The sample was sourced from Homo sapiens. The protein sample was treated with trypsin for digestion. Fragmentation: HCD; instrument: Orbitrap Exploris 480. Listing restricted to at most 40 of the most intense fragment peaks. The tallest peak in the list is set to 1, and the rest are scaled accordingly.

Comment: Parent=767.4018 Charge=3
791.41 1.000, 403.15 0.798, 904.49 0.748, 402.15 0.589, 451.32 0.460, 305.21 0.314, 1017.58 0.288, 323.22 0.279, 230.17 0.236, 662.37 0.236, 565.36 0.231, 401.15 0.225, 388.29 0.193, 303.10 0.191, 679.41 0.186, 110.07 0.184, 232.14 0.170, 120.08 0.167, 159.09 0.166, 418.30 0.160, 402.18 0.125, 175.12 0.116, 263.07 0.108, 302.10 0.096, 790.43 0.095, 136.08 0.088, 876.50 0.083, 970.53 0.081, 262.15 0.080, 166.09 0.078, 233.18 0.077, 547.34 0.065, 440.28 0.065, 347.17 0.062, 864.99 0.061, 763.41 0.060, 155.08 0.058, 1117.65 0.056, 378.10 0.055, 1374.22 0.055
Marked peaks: 451.32 y1+ +K[TMTpro]; 565.36 y2+ +N; 679.41 y3+ +N; 418.30 b1+ +[TMTpro]-L; 547.34 b2+ +E; 662.37 b3+ +D; 791.41 b4+ +E; 904.49 b5+ +I; 1017.58 b6+ +L; 790.43 y4-NH3+; 763.41 a4+; 876.50 a5+; 263.07 int. M[Oxidation]D; 378.10 int. M[Oxidation]DD; 305.21 intact tag
Peptide candidates:
- [TMTpro]-LEDEILVM[Oxidation]DDQNNK[TMTpro], confident
Elemental formula: C85[13C]14H164N20[15N]4O35S | Monoisotopic mass: 2299.1863 Da | Share of listed intensity explained: 49% | Backbone bonds with an ion: 9 of 13 | Source protein: Myosin-11 (MYH11, P35749) | Measured neutral mass: 2299.184 Da | Residues whose order the peaks leave open: V7-Q11